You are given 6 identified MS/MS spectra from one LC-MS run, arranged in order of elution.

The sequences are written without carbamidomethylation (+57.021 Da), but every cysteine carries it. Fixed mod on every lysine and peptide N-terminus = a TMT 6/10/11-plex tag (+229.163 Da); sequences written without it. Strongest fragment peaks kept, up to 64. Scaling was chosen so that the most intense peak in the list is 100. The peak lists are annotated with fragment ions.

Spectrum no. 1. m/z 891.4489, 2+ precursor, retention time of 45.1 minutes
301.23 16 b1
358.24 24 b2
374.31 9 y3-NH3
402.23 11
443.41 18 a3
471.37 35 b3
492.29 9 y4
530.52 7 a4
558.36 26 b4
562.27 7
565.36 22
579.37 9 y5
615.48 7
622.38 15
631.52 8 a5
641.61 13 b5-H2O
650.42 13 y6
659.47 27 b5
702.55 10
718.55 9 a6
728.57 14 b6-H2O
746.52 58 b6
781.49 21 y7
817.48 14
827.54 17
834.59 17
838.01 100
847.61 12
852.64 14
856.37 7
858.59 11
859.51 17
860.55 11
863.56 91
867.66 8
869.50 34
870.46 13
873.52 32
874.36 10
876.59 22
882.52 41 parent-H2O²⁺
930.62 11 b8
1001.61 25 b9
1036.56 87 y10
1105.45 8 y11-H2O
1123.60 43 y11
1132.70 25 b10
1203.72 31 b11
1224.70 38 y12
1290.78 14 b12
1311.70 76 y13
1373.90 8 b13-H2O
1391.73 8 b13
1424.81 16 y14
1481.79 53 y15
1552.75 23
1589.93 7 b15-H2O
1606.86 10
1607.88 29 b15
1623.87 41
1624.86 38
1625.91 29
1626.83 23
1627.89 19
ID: AGLSTSPSAMASTSER (99%)
Calculated monoisotopic mass: 1780.8828 Da | Error: +0.2 ppm | Matched intensity: 55% | From protein: Probable E3 ubiquitin-protein ligase HERC1 (HERC1, Q15751) | Residues whose order the peaks leave open: P7-S8, S14-E15

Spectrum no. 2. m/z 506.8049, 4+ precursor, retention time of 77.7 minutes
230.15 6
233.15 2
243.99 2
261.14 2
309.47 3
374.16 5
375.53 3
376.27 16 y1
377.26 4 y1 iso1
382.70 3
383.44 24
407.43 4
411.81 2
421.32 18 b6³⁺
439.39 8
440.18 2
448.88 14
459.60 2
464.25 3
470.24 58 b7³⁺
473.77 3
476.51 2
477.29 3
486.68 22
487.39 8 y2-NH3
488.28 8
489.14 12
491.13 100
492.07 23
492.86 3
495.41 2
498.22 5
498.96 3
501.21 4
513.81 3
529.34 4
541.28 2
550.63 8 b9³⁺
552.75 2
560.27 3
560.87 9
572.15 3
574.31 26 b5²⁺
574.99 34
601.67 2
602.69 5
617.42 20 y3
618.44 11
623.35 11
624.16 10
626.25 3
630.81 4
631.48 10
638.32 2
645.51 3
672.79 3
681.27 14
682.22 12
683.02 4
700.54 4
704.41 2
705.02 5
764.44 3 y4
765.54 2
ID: KYPYHLM(ox)LQK (90%)
Calculated monoisotopic mass: 2023.1897 Da | Error: +0.4 ppm | Matched intensity: 27% | From protein: E3 ubiquitin-protein ligase HUWE1 (HUWE1, Q7Z6Z7) | Residues whose order the peaks leave open: K1-H5, L8-Q9

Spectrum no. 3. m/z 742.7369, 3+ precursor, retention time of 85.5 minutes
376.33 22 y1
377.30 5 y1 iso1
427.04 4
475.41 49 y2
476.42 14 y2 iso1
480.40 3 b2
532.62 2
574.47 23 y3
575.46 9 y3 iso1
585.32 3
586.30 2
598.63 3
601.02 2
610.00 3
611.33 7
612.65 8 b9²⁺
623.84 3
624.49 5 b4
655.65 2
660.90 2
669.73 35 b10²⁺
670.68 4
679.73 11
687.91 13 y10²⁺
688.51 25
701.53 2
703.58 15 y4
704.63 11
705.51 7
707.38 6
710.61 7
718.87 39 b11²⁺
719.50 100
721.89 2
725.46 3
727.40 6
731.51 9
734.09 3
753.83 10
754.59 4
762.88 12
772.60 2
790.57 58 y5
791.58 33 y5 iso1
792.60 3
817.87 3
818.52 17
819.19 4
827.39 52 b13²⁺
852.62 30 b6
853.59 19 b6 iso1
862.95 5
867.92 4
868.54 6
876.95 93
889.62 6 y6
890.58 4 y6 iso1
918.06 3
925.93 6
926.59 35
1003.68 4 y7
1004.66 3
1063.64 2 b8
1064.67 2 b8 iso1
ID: HIGSIDPNCNVSEVVK (99%)
Calculated monoisotopic mass: 2225.1880 Da | Error: +0.4 ppm | Matched intensity: 50% | From protein: [Pyruvate dehydrogenase (acetyl-transferring)] kinase isozyme 2, mitochondrial (PDK2, Q15119) | Residues whose order the peaks leave open: H1-I2, G3-S4, I5-D6, P7-N8

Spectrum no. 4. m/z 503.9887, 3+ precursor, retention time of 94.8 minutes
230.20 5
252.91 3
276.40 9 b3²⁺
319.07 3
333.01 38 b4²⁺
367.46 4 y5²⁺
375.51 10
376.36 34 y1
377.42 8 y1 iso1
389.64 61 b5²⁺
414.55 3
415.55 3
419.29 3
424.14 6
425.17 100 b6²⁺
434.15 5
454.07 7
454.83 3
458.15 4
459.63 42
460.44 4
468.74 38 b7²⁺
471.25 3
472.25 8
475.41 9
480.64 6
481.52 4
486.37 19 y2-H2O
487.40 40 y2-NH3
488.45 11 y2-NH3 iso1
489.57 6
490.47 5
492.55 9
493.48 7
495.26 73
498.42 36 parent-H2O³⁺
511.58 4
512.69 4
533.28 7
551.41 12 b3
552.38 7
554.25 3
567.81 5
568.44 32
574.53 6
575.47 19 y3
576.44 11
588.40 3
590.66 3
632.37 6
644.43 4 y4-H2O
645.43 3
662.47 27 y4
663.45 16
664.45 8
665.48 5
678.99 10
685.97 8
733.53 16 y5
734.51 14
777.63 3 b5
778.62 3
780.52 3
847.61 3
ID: LAHLLASAQK (99%)
Calculated monoisotopic mass: 1508.9444 Da | Error: -0.1 ppm | Matched intensity: 55% | From protein: Golgin subfamily A member 2 (GOLGA2, Q08379) | Residues whose order the peaks leave open: L1-H3, A8-Q9

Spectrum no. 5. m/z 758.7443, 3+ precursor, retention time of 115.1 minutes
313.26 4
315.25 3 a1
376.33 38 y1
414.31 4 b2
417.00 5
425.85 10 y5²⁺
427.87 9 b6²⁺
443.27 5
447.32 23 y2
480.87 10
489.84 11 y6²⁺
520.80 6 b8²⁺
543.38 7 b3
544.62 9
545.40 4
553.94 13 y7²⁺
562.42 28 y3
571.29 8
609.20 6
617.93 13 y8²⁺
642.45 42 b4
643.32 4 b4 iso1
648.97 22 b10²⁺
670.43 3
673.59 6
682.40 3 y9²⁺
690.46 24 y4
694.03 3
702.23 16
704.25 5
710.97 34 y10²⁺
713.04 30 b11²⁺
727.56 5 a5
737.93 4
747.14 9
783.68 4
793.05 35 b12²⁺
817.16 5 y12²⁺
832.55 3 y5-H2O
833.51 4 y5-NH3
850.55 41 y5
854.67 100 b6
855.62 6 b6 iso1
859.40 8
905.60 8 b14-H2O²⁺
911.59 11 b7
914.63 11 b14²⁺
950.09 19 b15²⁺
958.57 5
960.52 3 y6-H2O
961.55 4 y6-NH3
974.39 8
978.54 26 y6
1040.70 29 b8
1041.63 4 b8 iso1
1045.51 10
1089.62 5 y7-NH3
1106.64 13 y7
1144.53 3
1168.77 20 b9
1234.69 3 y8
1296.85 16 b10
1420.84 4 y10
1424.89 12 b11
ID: LAEVLVGEQQQCQDAK (99%)
Calculated monoisotopic mass: 2273.2091 Da | Error: +0.9 ppm | Matched intensity: 84% | From protein: HAUS augmin-like complex subunit 4 (HAUS4, Q9H6D7) | Residues whose order the peaks leave open: L1-A2, L5-V6

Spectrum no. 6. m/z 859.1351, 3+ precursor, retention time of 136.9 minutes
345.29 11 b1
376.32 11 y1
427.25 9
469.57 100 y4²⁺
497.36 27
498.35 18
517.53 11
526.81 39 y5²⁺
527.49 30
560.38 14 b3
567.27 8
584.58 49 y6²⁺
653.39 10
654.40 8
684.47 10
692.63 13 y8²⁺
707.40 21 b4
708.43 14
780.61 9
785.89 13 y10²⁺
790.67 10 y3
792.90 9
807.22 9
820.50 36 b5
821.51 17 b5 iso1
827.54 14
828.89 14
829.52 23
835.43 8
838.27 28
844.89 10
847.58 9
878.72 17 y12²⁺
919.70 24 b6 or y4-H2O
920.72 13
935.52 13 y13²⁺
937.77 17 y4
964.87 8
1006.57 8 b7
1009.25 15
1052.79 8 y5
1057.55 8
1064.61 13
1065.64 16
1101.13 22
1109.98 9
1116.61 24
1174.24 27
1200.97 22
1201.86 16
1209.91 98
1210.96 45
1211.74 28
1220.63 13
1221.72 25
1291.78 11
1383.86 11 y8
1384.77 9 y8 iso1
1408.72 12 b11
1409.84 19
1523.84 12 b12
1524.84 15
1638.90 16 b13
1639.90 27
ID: DSQFLVSSVTDDDFGKK (99%)
Calculated monoisotopic mass: 2574.3786 Da | Error: +1.9 ppm | Matched intensity: 39% | From protein: NF-X1-type zinc finger protein NFXL1 (NFXL1, Q6ZNB6) | Residues whose order the peaks leave open: S2-Q3, V6-S7, S8-V9, T10-D11, G15-K16

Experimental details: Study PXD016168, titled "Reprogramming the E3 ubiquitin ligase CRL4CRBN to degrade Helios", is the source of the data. Source organism: Homo sapiens. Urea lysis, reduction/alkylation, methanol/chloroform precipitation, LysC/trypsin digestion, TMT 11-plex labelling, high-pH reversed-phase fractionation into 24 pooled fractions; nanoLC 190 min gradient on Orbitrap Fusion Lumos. Recorded for this sample: run type: fraction series; strain: Jurkat; material: cells; health: T-cell acute lymphoblastic leukemia cell line; time: 4 hours; tmt channels: vehicle (DMSO) x3, ALV1 1 µM, ALV2 1 µM; fraction: 18. The digest was prepared with trypsin. The instrument in this experiment was Orbitrap Fusion Lumos; ions were fragmented by CID. Fragment tolerance: 0.5 m/z.